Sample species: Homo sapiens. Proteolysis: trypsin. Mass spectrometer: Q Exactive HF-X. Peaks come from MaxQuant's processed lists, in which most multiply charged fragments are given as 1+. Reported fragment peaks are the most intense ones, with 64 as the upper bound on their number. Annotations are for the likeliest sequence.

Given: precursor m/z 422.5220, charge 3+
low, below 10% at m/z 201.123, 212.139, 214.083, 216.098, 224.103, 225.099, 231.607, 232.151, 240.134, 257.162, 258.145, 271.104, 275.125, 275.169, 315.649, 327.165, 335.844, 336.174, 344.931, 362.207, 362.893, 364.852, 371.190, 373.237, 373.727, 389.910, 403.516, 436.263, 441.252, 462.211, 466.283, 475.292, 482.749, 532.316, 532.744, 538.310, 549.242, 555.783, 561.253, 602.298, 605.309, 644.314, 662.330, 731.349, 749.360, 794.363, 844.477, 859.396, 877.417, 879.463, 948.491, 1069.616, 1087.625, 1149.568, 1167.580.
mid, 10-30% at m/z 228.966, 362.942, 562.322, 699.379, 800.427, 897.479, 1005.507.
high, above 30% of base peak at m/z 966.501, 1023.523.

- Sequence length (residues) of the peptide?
  12 residues long.

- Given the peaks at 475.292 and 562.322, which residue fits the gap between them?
  For a gap of 87.030, the match is serine (S), with residue mass 87.032.

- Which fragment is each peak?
  y2+	275.169
y3+	362.207
y4+	475.292
y5+	562.322
y6+	699.379
y7+	800.427
y8+	897.479
y9++	532.744
y10++	561.253
y11+++	403.516
y2-H2O+	257.162
y2-NH3+	258.145
y8-H2O+	879.463
y9-H3PO4+	966.501
y10-H3PO4+	1023.523
y11-H3PO4++	555.783
b4-H3PO4+	271.104
SL internal	201.123
SQ internal	216.098
HS internal	225.099

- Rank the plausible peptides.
  GSGS[Phospho]PTHSLSQK (confidence 0.99)